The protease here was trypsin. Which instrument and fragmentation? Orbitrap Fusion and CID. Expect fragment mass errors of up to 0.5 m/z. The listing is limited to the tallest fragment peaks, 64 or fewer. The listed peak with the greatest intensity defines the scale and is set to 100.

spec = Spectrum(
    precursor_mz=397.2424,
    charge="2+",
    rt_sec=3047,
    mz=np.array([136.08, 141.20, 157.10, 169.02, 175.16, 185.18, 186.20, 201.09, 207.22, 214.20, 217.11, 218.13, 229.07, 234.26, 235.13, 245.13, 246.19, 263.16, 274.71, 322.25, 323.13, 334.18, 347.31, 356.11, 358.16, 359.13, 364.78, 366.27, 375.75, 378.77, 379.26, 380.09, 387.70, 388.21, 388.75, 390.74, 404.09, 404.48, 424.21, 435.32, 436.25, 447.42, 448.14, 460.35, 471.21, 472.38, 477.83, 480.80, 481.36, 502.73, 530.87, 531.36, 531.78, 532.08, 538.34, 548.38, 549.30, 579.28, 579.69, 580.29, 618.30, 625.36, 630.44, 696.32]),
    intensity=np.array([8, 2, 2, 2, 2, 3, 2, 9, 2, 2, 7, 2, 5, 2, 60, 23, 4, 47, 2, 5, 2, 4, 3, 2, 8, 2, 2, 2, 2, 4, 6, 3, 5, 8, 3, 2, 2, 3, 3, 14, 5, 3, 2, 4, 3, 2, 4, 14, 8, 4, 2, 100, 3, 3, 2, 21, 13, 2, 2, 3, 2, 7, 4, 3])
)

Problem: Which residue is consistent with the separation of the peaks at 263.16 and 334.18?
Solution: They sit 71.02 apart, and that matches alanine (A) (residue mass 71.04).

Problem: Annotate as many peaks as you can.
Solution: y3 (347.31) | y4 (460.35) | y5 (531.36) | y6 (630.44) | b2 (263.16) | b3 (334.18) | b4 (447.42) | y2-NH3 (217.11) | b2-H2O (245.13) | a2 (235.13) | parent-H2O 2+ (388.21)

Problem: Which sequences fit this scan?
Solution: YVALLSK (0.98)